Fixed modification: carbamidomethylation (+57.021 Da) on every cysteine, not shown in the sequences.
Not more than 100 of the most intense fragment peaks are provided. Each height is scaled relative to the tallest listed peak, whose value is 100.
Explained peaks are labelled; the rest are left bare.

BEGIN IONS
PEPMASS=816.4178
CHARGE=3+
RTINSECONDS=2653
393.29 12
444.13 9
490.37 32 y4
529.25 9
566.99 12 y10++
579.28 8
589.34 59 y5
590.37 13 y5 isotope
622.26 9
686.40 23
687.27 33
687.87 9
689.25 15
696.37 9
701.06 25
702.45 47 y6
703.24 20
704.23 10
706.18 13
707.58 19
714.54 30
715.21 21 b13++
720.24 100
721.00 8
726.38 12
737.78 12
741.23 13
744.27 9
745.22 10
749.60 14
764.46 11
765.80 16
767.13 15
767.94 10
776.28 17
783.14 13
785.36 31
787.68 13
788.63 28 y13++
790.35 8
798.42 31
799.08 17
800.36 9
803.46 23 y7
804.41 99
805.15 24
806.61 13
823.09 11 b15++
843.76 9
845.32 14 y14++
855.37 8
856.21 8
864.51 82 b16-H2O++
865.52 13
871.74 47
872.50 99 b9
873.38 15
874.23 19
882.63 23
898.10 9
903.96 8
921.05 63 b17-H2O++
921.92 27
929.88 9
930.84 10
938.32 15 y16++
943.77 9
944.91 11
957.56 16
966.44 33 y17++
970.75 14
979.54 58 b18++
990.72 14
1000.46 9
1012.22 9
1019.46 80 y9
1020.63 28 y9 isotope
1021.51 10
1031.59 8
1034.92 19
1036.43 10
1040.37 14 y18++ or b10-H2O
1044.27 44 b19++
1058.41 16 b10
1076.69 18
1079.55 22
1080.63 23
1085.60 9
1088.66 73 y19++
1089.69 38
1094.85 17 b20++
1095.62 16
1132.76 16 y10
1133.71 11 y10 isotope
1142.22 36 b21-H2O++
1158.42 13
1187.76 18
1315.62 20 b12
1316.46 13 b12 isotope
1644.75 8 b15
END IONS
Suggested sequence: EAAPFGDALWEQIDTTIVETLK, 0.99
Mods: none | Chemical formula: C111H171N25O37 | Calculated monoisotopic mass: 2446.2268 Da | Precursor error: +2.0 ppm | Explained intensity: 44% | Bonds covered: 14 of 21 | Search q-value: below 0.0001 | Neutral mass: 2446.232 Da

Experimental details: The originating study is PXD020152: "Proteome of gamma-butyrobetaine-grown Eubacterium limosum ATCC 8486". The origin of the sample is Eubacterium limosum. Conditions of this sample: strain: ATCC 8486; genome: CP019962.1; material: cells; treatment: gamma-butyrobetaine as growth substrate; dose: 50 mM; medium: defined anaerobic low salt medium. Proteolysis was carried out with trypsin. The data come from Orbitrap Fusion. Fragment tolerance: 0.5 m/z.